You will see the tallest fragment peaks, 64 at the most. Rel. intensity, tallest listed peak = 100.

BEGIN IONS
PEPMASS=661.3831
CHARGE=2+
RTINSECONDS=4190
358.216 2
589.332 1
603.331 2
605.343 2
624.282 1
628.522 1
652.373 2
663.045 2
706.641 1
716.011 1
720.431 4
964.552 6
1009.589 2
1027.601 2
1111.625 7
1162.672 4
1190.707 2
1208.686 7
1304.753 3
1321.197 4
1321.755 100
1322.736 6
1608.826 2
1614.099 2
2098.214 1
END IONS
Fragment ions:
* 720.43 = y6
* 964.55 = y8
* 1111.63 = y9
* 1208.69 = y10
* 358.22 = b3
* 1027.60 = b9
* 1009.59 = b9-18
* 652.37 = precursor-18^2+
* 1321.76 = precursor
* 589.33 = int(PSKLY)
Ranking:
1) LPFPFPSKLYI [high, 99%]
Modified residues: none
Calculated mass: 1320.7482 Da
Mass error: +2.6 ppm
Protein match: Integrator complex subunit 14 (INTS14, Q96SY0)
Residues: 144-154
Observed mass: 1320.752 Da
Order not fixed by the main ion series: P4-F5, P6-L9, Y10-I11

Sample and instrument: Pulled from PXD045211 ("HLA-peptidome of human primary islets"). Origin (species): Homo sapiens. Recorded for this sample: material: pancreatic islets; clinical group: non-diabetic donor; treatment: none (untreated); extract: HLA class I-bound peptides (W6/32 immunoprecipitation). No protease was added before measurement. Acquisition was done on timsTOF SCP.